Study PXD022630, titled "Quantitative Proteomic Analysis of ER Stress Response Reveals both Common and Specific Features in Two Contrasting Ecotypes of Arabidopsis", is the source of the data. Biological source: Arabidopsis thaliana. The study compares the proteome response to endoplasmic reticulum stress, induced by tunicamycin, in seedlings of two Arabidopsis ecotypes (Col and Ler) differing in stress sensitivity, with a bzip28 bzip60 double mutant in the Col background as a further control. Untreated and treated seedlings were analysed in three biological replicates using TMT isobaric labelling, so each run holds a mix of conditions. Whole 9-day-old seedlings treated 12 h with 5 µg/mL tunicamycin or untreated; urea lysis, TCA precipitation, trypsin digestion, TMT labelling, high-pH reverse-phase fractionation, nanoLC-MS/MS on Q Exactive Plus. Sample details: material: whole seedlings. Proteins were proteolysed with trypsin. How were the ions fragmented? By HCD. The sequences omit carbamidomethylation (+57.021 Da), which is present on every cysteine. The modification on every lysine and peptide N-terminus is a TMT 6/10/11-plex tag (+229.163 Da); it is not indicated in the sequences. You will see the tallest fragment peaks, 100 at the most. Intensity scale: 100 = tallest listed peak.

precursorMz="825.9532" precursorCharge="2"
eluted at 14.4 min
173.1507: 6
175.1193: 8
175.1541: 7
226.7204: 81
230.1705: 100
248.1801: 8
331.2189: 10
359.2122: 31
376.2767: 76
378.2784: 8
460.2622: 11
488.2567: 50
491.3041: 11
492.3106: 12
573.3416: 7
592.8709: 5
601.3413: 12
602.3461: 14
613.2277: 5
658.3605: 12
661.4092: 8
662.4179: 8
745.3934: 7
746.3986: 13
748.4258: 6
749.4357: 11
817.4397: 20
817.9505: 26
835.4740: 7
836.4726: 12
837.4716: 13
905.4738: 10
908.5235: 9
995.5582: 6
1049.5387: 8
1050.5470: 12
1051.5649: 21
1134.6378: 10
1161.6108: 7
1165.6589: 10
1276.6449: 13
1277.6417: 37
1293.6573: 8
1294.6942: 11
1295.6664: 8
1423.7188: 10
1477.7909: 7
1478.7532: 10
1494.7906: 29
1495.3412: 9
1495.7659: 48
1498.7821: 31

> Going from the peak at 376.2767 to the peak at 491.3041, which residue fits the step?
Taking the difference yields 115.0274, in agreement with aspartate (D), residue mass 115.0269.

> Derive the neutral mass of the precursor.
(m/z − 1.00728) × 2 = 1649.892 Da.

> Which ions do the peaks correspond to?
230.1705 (cleaved tag) | 331.2189 (a1+) | 359.2122 (b1+) | 376.2767 (y1+) | 460.2622 (a2+) | 488.2567 (b2+) | 491.3041 (y2+) | 573.3416 (a3+) | 601.3413 (b3+) | 658.3605 (b4+) | 661.4092 (y4+) | 745.3934 (b5+) | 817.4397 (precursor-NH3++) | 817.9505 (precursor-NH3++ iso1) | 835.4740 (y6+)

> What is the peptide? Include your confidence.
EEIGSASSGIDK - 90%

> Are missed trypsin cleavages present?
Missed cleavages: none.

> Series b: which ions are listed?
b1, b2, b3, b4 and b5.